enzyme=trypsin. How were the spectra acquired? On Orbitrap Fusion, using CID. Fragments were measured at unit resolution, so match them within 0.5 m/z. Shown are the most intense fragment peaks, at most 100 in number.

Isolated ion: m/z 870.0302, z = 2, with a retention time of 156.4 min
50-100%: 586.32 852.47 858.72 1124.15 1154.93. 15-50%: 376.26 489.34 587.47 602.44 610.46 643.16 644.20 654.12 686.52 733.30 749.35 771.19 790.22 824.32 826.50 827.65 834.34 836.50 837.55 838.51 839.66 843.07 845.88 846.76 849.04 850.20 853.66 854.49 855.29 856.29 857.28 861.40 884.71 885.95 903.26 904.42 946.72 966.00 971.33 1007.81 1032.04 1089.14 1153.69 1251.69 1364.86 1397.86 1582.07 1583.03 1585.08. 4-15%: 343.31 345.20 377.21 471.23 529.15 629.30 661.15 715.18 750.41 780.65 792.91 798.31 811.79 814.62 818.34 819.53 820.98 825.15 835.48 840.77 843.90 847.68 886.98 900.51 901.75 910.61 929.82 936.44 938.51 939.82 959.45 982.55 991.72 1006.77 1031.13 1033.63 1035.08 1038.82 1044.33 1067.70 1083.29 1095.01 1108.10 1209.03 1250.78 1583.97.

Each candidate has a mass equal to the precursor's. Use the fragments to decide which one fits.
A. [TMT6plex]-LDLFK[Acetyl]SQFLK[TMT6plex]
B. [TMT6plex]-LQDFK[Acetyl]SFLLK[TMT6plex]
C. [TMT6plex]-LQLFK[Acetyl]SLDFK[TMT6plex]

Answer: B, [TMT6plex]-LQDFK[Acetyl]SFLLK[TMT6plex].

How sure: confident, 99%
Fragment ions: {"586.32": "b3", "376.26": "y1", "836.50": "y5", "1153.69": "y7", "587.47": "b3+i", "489.34": "y2", "1251.69": "y8-NH3", "733.30": "b4", "602.44": "y3", "749.35": "y4", "1250.78": "b8 or y8-H2O", "377.21": "y1+i", "1006.77": "y6", "343.31": "b1", "471.23": "b2"}